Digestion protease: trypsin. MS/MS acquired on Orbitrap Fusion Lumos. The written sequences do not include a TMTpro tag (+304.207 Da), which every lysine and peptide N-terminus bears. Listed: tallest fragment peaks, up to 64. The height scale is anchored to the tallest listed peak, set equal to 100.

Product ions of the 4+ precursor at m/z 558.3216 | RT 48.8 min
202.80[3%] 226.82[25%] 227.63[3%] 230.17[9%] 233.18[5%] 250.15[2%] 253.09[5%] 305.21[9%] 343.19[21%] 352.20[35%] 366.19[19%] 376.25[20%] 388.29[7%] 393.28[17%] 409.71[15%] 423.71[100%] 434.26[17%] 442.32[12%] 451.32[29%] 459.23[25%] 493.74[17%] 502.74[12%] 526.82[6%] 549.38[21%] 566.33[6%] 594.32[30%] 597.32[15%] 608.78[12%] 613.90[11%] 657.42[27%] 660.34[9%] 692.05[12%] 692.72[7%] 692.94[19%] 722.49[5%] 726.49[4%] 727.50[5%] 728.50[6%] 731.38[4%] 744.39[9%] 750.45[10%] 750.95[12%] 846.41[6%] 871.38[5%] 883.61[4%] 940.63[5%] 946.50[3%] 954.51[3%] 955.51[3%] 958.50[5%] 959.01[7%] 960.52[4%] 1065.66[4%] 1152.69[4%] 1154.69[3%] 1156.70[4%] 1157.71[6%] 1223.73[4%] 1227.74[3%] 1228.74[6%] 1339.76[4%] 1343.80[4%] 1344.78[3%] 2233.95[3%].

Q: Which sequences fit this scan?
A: AW(diox)HDASETIKK, 90%

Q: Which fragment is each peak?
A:
423.71 → b4^2
594.32 → b2
451.32 → y1
657.42 → y6^2
459.23 → b5^2
549.38 → y4^2
376.25 → b1
366.19 → b3^2
692.94 → y7^2
493.74 → b6-18^2
502.74 → b6^2
442.32 → y2^2
750.95 → y8^2 13C
608.78 → b8-18^2
613.90 → y5^2
750.45 → y8^2
305.21 → intact tag
566.33 → a2
846.41 → b4
253.09 → internal HD
731.38 → b3

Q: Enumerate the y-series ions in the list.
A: y1, y2, y4, y5, y6, y7 and y8.